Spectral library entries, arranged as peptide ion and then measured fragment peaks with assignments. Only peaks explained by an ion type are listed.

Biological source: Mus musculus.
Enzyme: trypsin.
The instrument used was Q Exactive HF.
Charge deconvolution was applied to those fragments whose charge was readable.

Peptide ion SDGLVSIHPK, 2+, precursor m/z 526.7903
143.118 | 11% (internal-GL-CO)
147.113 | 6% (y(1))
171.113 | 6% (internal-GL)
175.072 | 13% (a(2))
203.066 | 30% (b(2))
226.155 | 6% (y(2)-H2O)
235.119 | 9% (internal-HP)
244.166 | 35% (y(2))
260.088 | 82% (b(3))
270.182 | 3% (internal-GLV)
286.140 | 6% (internal-DGL)
320.172 | 8% (internal-SIH-H2O)
338.182 | 27% (internal-SIH)
345.177 | 32% (a(4))
355.161 | 8% (b(4)-H2O)
363.214 | 6% (y(3)-H2O)
373.172 | 22% (b(4))
381.225 | 17% (y(3))
437.251 | 31% (internal-VSIH)
494.310 | 5% (y(4))
581.341 | 75% (y(5))
680.410 | 100% (y(6))
793.492 | 5% (y(7))
850.516 | 29% (y(8))
1052.570 | 6% (prec)
Confidence in the match: firm, 99%

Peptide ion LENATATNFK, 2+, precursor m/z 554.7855
147.113 | 5% (y(1))
186.087 | 5% (internal-NA)
215.139 | 66% (a(2))
243.134 | 37% (b(2))
294.181 | 5% (y(2))
357.177 | 4% (b(3))
391.199 | 4% (y(3)-NH3)
408.223 | 10% (y(3))
509.272 | 9% (y(4))
580.308 | 26% (y(5))
681.357 | 45% (y(6))
752.394 | 26% (y(7))
849.412 | 5% (y(8)-NH3)
866.440 | 100% (y(8))
995.482 | 9% (y(9))
996.480 | 10% (y(9) iso1)
Confidence in the match: firm, 99%